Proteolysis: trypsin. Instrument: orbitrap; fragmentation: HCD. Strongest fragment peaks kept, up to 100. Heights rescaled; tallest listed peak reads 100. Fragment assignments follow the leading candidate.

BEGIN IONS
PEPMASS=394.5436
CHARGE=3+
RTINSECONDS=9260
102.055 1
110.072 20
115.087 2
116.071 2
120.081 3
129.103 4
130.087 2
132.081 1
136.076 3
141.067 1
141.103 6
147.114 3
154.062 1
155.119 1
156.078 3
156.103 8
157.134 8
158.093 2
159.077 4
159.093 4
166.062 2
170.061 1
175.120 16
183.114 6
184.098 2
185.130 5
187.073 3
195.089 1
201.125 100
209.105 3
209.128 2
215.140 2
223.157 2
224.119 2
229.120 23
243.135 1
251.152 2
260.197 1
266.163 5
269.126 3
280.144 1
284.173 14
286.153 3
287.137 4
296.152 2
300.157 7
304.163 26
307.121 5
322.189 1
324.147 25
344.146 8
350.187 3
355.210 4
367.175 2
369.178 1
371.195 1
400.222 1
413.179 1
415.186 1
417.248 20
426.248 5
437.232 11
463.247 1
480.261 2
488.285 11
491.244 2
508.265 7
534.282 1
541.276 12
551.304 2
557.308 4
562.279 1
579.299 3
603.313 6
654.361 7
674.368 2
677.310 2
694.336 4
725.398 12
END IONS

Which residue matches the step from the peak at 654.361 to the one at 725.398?
Measured gap 71.037 versus residue mass 71.037: a match to alanine (A).

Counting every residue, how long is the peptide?
11 residues long.

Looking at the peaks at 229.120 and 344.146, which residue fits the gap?
Measured gap 115.026 versus residue mass 115.027: a match to aspartate (D).

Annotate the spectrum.
y1	147.114
y2	284.173
y3	355.210
y4	426.248
y5	541.276
y6	654.361
y7	725.398
b2	229.120
b3	344.146
y1-H2O	129.103
y1-NH3	130.087
y2-H2O	266.163
a2	201.125
int. LA-CO	157.134
int. DA-CO	159.077
int. LA	185.130
int. DA	187.073
int. AH	209.105
int. AAH	280.144
int. DLA	300.157
int. ALDA	371.195
imm. H	110.072

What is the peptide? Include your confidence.
1) DIDLALDAAHK 99%

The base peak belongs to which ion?
Peak at m/z 201.125, assigned a2: the first 2 residues (DI), charge 1+, minus CO.

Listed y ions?
y1, y2, y3, y4, y5, y6 and y7.